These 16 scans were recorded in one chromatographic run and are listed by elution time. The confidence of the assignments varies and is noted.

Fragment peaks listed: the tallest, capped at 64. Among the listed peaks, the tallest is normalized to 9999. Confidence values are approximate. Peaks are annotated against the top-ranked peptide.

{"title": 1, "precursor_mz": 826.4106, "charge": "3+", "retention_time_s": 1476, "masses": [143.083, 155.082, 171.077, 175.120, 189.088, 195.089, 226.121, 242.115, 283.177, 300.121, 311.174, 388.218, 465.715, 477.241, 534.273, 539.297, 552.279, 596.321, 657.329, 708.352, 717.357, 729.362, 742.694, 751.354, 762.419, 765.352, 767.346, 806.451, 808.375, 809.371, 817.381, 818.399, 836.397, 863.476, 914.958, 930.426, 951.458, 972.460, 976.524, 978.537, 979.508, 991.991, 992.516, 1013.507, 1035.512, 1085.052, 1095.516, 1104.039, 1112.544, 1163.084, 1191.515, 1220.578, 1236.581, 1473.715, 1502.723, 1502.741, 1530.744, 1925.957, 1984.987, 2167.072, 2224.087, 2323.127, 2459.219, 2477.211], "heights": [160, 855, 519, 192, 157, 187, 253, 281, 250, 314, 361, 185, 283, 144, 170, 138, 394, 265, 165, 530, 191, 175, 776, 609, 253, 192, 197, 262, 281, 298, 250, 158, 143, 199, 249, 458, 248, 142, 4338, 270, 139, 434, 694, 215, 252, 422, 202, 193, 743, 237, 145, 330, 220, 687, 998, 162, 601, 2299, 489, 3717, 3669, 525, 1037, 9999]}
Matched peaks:
175.120 y1 +R
539.297 y5
596.321 y6 +G
806.451 y8 +PI
863.476 y9 +G
976.524 y10 +P(ox)
708.352 y15^2+
1530.744 y16 +D
914.958 y19^2+ +P(ox)GK
1925.957 y20 +P
991.991 y21^2+ +G
1035.512 y22^2+ +S
2167.072 y23 +P
2224.087 y24 +G
1112.544 y24^2+
2323.127 y25 +V
155.082 b2 +GP
311.174 b4 +VG
552.279 b7 +PSG
1220.578 b14
751.354 b17^2+ +SGH
836.397 b19^2+ +P(ox)G
1104.039 y24-NH3^2+
477.241 b6-H2O
534.273 b7-H2O
283.177 a4
143.083 internal P(ox)G-CO
171.077 internal P(ox)G
189.088 internal TS
195.089 internal GH
242.115 internal GPS
Top hit: GPVGPSGPP(ox)GKDGTSGHP(ox)GPIGPP(ox)GPR
Reliability: 65%
Measured neutral mass: 2476.210 Da

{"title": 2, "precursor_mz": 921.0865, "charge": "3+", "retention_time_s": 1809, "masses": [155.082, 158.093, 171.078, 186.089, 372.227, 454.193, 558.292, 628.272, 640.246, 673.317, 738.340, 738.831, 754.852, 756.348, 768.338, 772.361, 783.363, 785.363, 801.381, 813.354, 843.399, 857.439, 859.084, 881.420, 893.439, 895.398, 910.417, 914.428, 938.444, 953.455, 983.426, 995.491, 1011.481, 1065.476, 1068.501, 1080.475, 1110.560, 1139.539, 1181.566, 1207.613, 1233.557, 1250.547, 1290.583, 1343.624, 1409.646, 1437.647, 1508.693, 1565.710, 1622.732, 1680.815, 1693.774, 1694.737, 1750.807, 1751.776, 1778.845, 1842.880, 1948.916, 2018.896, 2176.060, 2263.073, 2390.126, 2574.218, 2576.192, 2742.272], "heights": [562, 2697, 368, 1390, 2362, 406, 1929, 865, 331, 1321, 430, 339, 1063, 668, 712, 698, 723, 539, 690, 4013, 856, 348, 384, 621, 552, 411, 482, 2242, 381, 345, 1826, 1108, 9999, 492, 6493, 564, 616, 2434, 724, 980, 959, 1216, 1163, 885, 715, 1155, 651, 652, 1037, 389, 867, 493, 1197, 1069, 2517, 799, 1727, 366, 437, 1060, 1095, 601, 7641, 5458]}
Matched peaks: none
Top hit: not identified
Measured neutral mass: 2760.238 Da

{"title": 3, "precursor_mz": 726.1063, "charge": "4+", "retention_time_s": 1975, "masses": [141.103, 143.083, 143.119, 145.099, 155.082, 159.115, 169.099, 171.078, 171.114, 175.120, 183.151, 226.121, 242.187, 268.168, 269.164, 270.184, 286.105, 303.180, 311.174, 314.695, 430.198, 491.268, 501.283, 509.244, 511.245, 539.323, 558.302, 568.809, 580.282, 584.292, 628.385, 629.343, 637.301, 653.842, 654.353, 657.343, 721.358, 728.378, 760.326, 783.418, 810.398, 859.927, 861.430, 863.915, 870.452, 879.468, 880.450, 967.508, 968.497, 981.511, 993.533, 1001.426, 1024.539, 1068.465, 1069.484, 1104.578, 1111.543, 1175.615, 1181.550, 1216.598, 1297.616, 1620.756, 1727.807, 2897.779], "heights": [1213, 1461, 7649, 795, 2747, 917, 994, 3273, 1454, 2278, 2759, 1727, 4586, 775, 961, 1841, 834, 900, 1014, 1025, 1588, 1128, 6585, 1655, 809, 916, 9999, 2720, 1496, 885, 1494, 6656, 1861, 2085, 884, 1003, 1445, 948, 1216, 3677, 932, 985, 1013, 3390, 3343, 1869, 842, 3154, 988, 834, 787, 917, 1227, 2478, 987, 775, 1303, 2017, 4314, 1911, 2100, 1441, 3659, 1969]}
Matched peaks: none
Top hit: no peptide assigned
Measured neutral mass: 2900.396 Da

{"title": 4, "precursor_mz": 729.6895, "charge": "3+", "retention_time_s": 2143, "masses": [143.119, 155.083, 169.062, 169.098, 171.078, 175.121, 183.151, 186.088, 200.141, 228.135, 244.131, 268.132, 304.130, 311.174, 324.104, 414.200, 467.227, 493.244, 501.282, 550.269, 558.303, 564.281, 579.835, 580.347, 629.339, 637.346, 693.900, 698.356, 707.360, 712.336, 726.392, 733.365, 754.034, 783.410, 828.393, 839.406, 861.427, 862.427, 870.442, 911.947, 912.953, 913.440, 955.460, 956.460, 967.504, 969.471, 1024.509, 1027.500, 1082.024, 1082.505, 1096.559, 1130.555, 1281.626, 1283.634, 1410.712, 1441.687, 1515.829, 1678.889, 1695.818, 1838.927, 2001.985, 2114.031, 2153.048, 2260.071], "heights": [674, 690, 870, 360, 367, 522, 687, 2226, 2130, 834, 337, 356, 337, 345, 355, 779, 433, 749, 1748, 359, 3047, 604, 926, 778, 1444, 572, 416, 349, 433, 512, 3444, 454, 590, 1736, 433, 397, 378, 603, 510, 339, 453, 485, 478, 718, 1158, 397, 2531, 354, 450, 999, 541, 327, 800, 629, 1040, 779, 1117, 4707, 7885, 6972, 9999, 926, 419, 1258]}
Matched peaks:
579.835 y10^2+
637.346 y11^2+ +D
693.900 y12^2+ +L
1515.829 y13 +E
1678.889 y14 +Y
1838.927 y15 +C(cam)
2001.985 y16 +Y
186.088 b2 +GQ
143.119 y1-H2O
558.303 y5-NH3
169.062 b2-NH3
956.460 b16-H2O^2+
Top hit: GQYC(cam)YELDEKAVRPGYPK(me)
Reliability: 25%
Next best: GQYC(cam)YELDEK(me)AVRPGYPK (10%)
The doubt is over which residue is modified.
Measured neutral mass: 2186.047 Da

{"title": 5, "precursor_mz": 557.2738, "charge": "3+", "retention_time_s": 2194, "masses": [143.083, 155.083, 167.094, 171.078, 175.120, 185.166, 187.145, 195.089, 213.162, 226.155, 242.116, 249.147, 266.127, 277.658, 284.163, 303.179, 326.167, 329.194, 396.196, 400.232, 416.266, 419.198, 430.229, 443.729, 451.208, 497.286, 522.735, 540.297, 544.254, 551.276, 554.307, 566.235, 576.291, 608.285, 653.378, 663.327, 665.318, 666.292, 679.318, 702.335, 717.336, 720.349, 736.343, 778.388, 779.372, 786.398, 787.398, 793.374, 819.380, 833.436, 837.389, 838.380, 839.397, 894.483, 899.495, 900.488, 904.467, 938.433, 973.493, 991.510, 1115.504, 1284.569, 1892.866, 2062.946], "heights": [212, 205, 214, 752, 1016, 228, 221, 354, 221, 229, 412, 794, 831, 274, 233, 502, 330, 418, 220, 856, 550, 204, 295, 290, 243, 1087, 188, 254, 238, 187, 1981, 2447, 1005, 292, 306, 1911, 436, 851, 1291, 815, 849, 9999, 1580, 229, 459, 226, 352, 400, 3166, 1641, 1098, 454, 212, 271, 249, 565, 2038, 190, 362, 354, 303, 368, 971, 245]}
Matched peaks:
175.120 y1 +R
303.179 y2 +Q
416.266 y3 +L
576.291 y4 +C(cam)
663.327 y5 +S
720.349 y6 +G
833.436 y7 +L
991.510 y9 +GT
266.127 b2 +(cam)-AH
451.208 b4 +GQ
566.235 b5 +D
679.318 b6 +L
736.343 b7 +G
837.389 b8 +T
419.198 b8^2+
702.335 y6-H2O
973.493 y9-H2O
819.380 b8-H2O
551.276 precursor-H2O^3+
167.094 internal HG-CO
195.089 internal HG
Top hit: (cam)-AHGQDLGTLGSC(cam)LQR
Reliability: 50%
Next best: AH(cam)GQDLGTLGSC(cam)LQR (20%)
The doubt is over which residue is modified.
Measured neutral mass: 1668.800 Da

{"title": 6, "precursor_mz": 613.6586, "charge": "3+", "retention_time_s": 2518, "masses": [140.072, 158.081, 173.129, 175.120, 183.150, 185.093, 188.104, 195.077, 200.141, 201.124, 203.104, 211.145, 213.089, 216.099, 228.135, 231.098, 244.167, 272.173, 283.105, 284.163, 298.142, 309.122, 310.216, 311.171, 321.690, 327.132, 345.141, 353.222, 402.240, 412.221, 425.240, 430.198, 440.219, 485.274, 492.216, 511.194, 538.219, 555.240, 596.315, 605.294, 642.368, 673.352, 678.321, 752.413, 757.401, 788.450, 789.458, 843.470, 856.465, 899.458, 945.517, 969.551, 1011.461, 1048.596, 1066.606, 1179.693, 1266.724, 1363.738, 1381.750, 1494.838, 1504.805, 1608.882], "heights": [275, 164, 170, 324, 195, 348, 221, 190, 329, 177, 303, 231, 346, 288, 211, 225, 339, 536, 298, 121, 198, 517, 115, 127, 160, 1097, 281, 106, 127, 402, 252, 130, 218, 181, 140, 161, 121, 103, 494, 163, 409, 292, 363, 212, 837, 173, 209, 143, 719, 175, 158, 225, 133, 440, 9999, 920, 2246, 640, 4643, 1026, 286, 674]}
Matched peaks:
175.120 y1 +R
642.368 y5
321.690 y5^2+
757.401 y6 +D
856.465 y7 +V
969.551 y8 +L
485.274 y8^2+
1066.606 y9 +P
1179.693 y10 +L
1266.724 y11 +S
1381.750 y12 +D
1494.838 y13 +L
1608.882 y14 +N
231.098 b2 +ET
345.141 b3 +N
1048.596 y9-H2O
1363.738 y12-H2O
213.089 b2-H2O
327.132 b3-H2O
440.219 b4-H2O
555.240 b5-H2O
203.104 a2
173.129 internal SL-CO
183.150 internal LP-CO
188.104 internal TN-CO
200.141 internal NL-CO
201.124 internal SL
211.145 internal LP
216.099 internal TN
228.135 internal NL
310.216 internal PLV
425.240 internal PLVD
430.198 internal NLDS
Top hit: ETNLDSLPLVDTHSK(me)R
Reliability: 85%
Mods: methylation on K15
Elemental formula: C78H131N23O28
Monoisotopic mass: 1837.9534 Da
Measured neutral mass: 1837.954 Da

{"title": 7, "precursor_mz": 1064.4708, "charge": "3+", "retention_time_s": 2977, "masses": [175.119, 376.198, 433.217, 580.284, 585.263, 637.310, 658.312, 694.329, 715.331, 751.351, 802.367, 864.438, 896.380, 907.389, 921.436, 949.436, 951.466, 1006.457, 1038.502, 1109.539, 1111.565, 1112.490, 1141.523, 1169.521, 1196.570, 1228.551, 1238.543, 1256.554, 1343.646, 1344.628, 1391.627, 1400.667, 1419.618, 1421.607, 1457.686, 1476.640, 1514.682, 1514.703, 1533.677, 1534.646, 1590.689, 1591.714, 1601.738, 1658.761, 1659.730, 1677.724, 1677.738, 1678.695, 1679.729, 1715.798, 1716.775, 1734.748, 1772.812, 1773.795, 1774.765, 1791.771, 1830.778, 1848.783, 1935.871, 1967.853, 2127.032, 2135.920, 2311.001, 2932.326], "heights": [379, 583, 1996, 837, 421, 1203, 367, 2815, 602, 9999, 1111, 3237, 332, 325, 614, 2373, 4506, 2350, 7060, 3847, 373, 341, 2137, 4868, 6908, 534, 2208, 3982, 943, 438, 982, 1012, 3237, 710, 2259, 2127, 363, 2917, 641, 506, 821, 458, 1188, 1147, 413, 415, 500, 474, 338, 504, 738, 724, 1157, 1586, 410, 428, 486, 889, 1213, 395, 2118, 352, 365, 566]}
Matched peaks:
175.119 y1 +R
376.198 y4 +GGS
433.217 y5 +G
580.284 y6 +F
637.310 y7 +G
694.329 y8 +G
751.351 y9 +G
864.438 y10 +L
951.466 y11 +S
1038.502 y12 +S
1109.539 y13 +A
1196.570 y14 +S
1343.646 y15 +F
1400.667 y16 +G
1457.686 y17 +G
1514.703 y18 +G
1601.738 y19 +S
1658.761 y20 +G
1715.798 y21 +G
1772.812 y22 +G
1935.871 y23 +Y
2932.326 y34
658.312 b7
715.331 b8 +G
802.367 b9 +S
949.436 b10 +F
1006.457 b11 +G
1169.521 b12 +Y
585.263 b12^2+
1256.554 b13 +S
1419.618 b14 +Y
1476.640 b15 +G
1533.677 b16 +G
1590.689 b17 +G
1677.724 b18 +S
1734.748 b19 +G
1791.771 b20 +G
896.380 b20^2+
1848.783 b21 +G
1238.543 b13-H2O
1830.778 b21-H2O
2135.920 b24-H2O
921.436 a10
1141.523 a12
1391.627 a14
Top hit: VC(cam)GR(me)GGGGSFGYSYGGGSGGGFSASSLGGGFGGGSR
Reliability: 80%
Measured neutral mass: 3190.391 Da

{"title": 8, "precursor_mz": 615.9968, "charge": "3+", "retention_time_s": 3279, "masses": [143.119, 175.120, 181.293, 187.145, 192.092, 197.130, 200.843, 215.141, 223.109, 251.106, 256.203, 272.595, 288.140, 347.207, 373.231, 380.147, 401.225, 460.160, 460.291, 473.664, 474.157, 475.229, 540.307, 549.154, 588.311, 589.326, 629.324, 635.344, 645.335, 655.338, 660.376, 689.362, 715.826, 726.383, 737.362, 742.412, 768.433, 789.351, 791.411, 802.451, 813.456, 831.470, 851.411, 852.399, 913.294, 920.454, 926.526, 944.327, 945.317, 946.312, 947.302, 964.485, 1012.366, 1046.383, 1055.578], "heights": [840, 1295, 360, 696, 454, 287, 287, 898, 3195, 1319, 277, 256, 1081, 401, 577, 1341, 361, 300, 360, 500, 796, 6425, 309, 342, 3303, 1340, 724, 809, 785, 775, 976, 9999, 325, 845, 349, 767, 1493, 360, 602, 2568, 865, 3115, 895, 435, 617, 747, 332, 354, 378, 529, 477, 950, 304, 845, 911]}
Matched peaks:
175.120 y1 +R
347.207 y3 +TA
460.291 y4 +L
589.326 y5 +E
660.376 y6 +A
791.411 y7 +M
920.454 y8 +E
629.324 b5
742.412 b6 +L
813.456 b7 +A
926.526 b8 +L
1055.578 b9 +E
Top hit: K(me)TQEQLALEMAELTAR
Reliability: 85%
Mods: methylation on K1
Elemental formula: C78H136N22O27S
Monoisotopic mass: 1844.9666 Da
Measured neutral mass: 1844.969 Da

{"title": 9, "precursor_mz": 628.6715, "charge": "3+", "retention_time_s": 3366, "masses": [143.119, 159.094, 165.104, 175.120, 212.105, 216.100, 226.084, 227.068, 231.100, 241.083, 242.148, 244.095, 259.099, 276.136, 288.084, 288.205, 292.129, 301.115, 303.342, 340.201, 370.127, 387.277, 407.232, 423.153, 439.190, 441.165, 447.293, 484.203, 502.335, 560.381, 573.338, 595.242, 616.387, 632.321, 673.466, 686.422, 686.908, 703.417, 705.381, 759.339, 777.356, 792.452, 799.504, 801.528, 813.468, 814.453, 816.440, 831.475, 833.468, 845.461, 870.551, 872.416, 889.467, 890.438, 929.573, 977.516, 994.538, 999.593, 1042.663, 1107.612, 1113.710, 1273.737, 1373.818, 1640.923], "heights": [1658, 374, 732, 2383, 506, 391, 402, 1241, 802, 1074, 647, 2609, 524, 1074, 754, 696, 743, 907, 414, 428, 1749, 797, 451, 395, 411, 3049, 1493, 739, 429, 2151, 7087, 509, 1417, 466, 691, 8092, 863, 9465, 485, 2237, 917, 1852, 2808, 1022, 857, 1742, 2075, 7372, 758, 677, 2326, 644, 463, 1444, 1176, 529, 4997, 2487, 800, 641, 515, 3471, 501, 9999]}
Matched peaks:
447.293 y4
560.381 y5 +L
673.466 y6 +I
801.528 y7 +Q
929.573 y8 +Q
1042.663 y9 +L
1113.710 y10 +A
1273.737 y11 +C(cam)
686.908 y12^2+ +V
792.452 y14^2+ +PN
1640.923 y15 +G
244.095 b2 +DQ
301.115 b3 +G
143.119 y1-H2O
226.084 b2-H2O
227.068 b2-NH3
216.100 a2
Top hit: DQGPNVC(cam)ALQQILGTKK(me)
Reliability: 65%
Next best: DQGPNVC(cam)ALQQILGTK(me)K (20%)
The doubt is over which residue is modified.
Measured neutral mass: 1882.993 Da

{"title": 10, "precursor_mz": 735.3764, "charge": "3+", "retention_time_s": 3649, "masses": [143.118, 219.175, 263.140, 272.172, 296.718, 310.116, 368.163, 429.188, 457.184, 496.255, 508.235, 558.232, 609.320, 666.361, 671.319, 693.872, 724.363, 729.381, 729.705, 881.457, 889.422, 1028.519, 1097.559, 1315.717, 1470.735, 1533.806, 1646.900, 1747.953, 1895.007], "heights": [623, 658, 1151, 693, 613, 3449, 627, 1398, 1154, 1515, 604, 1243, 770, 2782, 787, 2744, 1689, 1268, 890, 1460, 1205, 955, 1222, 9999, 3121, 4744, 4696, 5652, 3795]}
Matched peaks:
272.172 y2 +PR
1315.717 y11
693.872 y12^2+ +A
1533.806 y13 +F
1646.900 y14 +L
1747.953 y15 +T
1895.007 y16 +F
310.116 b3 +DGH
457.184 b4 +F
558.232 b5 +T
671.319 b6 +L
889.422 b8 +FA
429.188 a4
729.381 precursor-H2O^3+
729.705 precursor-NH3^3+
Top hit: DGHFTLFAPTNEAFEK(me)LPR
Reliability: 25%
Next best: DGHFTLFAPTNE(me)AFEKLPR (5%); DGHFTLFAPTNEAFE(me)KLPR (5%)
The doubt is over which residue is modified.
Measured neutral mass: 2203.107 Da

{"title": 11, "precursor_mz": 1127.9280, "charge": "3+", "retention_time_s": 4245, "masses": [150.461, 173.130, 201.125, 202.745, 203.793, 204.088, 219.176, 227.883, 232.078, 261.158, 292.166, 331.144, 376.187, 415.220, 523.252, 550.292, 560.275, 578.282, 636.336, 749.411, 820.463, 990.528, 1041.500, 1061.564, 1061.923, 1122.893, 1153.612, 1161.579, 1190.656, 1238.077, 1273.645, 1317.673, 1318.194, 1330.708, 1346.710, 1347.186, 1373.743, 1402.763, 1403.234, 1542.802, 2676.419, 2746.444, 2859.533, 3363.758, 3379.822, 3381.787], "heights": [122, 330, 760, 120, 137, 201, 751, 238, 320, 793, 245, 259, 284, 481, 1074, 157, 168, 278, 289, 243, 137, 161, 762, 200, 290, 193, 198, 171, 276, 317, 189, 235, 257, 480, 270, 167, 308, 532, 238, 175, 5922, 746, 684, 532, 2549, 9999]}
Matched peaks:
261.158 y2 +NK
376.187 y3 +D
523.252 y4 +F
636.336 y5 +I
749.411 y6 +L
820.463 y7 +A
1190.656 y10 +IQE
2676.419 y22
1402.763 y23^2+ +K
201.125 b2 +SI
415.220 b4 +VD
578.282 b5 +Y
2746.444 b23
1373.743 b23^2+
2859.533 b24 +I
560.275 b5-H2O
173.130 a2
550.292 a5
3381.787 precursor
292.166 internal YK
Top hit: SIVDYKPNLDLLEQQH(cam)QLIQEALIFDNK
Reliability: 30%
Measured neutral mass: 3380.762 Da

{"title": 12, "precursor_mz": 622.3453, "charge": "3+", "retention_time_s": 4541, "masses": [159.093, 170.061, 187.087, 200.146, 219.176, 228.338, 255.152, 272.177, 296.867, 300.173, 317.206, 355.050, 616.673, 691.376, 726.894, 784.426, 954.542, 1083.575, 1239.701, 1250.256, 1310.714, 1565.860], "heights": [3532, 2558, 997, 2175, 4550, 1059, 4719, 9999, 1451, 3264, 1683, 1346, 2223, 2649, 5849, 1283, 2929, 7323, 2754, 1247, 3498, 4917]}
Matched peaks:
954.542 y7
1083.575 y8 +E
1310.714 y11 +AGV
691.376 y12^2+ +A
726.894 y13^2+ +A
1565.860 y14 +L
300.173 b2 +WL
272.177 a2
616.673 precursor-NH3^3+
159.093 Imm-W
Top hit: WLLAAAGVEFEEK(me)FIK
Reliability: 25%
Next best: WLLAAAGVEFE(me)EKFIK (5%); WLLAAAGVEFEE(me)KFIK (5%)
The doubt is over which residue is modified.
Measured neutral mass: 1864.014 Da

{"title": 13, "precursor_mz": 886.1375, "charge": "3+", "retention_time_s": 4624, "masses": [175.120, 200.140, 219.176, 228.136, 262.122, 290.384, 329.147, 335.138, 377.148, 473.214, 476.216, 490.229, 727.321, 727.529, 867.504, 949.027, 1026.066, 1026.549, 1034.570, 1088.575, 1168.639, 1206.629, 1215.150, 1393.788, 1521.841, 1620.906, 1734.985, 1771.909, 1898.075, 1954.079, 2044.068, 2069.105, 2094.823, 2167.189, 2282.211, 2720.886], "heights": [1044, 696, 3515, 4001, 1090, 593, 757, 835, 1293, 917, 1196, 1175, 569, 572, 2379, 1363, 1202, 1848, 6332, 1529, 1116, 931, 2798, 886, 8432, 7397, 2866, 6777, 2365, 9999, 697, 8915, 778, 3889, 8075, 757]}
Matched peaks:
175.120 y1 +R
1393.788 y11
1521.841 y13 +GA
1620.906 y14 +V
867.504 y15^2+ +I
949.027 y16^2+ +Y
1954.079 y17 +G
1034.570 y18^2+ +N
2167.189 y19 +V
2282.211 y20 +D
1215.150 y21^2+ +F
228.136 b2 +IN
490.229 b4 +FD
1206.629 y21-NH3^2+
200.140 a2
262.122 internal NF
329.147 internal DVN
335.138 internal NGY
377.148 internal NFD
476.216 internal NFDV
Top hit: INFDVNGYIVGANIETYLLE(me)K(me)SR
Reliability: 40%
Next best: INFDVNGYIVGANIE(me)TYLLEK(me)SR (40%); INFDVNGYIVGANIE(me)TYLLE(me)KSR (10%)
The doubt is over which residue is modified.
Measured neutral mass: 2655.391 Da

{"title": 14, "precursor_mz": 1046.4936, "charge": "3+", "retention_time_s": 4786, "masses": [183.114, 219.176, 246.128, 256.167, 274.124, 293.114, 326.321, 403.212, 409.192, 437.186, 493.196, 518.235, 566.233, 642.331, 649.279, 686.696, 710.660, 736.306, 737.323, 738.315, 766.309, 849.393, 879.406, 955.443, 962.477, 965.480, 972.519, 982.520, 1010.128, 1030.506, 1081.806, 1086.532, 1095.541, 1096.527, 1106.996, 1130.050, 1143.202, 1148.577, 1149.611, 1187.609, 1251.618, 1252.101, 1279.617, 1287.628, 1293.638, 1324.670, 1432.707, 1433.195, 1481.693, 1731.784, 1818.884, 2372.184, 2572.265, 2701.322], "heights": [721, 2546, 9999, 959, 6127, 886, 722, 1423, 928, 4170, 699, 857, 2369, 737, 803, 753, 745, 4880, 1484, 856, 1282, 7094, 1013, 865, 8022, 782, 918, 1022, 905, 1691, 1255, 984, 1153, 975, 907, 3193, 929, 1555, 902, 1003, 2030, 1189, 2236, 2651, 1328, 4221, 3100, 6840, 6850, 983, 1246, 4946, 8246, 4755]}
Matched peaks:
403.212 y3 +NNR
518.235 y4 +D
649.279 y5 +M
736.306 y6 +S
849.393 y7 +L
1148.577 y10 +SIV
1130.050 y20^2+
2372.184 y21 +I
2572.265 y23 +GE(me)
2701.322 y24 +E
1432.707 y25^2+ +Y
274.124 b2 +C(cam)L
437.186 b3 +Y
566.233 b4 +E
766.309 b6 +GE(me)
879.406 b7 +I
1095.541 b19^2+
1086.532 b19-H2O^2+
246.128 a2
409.192 a3
738.315 a6
293.114 internal YE
493.196 internal YEGE(me)
Top hit: C(cam)LYEGE(me)ITQIQSHISDTSIVLSMDNNR
Reliability: 30%
Next best: C(cam)LYE(me)GEITQIQSHISDTSIVLSMDNNR (10%)
The doubt is over which residue is modified.
Measured neutral mass: 3136.459 Da

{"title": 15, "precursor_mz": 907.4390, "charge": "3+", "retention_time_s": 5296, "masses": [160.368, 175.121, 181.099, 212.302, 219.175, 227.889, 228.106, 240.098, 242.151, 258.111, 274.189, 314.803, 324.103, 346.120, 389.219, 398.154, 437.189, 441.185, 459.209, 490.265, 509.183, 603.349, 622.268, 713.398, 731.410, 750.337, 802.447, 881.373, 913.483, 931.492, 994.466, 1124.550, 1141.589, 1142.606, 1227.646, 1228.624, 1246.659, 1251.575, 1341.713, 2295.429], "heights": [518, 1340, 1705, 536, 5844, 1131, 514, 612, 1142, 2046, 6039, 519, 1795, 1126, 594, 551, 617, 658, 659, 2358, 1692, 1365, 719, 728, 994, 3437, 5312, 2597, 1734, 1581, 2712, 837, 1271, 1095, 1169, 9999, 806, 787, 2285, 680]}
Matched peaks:
175.121 y1 +R
274.189 y2 +V
389.219 y3 +D
490.265 y4 +T
603.349 y5 +I
731.410 y6 +Q
802.447 y7 +A
931.492 y8 +E
1141.589 y10 +N(-nh3)L
1228.624 y11 +S
1341.713 y12 +I
324.103 b2 +YC(cam)
509.183 b4 +GQ
622.268 b5 +L
750.337 b6 +Q
881.373 b7 +M
994.466 b8 +I
713.398 y6-H2O
913.483 y8-H2O
1124.550 y10-NH3
240.098 internal QE-H2O
242.151 internal QL
258.111 internal QE
346.120 internal C(cam)GQ
Top hit: YC(cam)GQLQMIQEQISN(-nh3)LEAQITDVR
Reliability: 75%
Measured neutral mass: 2719.295 Da

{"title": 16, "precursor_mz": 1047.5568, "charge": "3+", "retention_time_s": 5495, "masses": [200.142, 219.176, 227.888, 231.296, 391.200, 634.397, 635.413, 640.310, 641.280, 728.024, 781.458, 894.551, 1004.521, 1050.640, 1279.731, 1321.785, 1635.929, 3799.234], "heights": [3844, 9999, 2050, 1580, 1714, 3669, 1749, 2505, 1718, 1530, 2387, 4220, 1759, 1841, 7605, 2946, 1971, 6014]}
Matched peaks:
634.397 y5
781.458 y6 +F
894.551 y7 +L
1050.640 y8 +K(fo)
1279.731 y10 +TQ
1635.929 y13 +QDI
200.142 b2 +AK
640.310 b11^2+
641.280 internal PEDVAE
Top hit: AKFYPEDVAEELIQDITQK(fo)LFFLQVK
Reliability: 40%
Measured neutral mass: 3139.649 Da

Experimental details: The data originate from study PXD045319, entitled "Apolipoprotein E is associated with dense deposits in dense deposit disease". The sample was sourced from Homo sapiens. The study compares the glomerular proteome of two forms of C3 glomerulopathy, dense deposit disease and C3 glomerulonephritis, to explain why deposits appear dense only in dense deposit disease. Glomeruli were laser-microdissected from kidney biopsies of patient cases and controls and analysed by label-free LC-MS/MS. Sample conditions: material: laser-microdissected glomeruli (FFPE kidney biopsy); clinical group: dense deposit disease. Proteolytic enzyme: trypsin.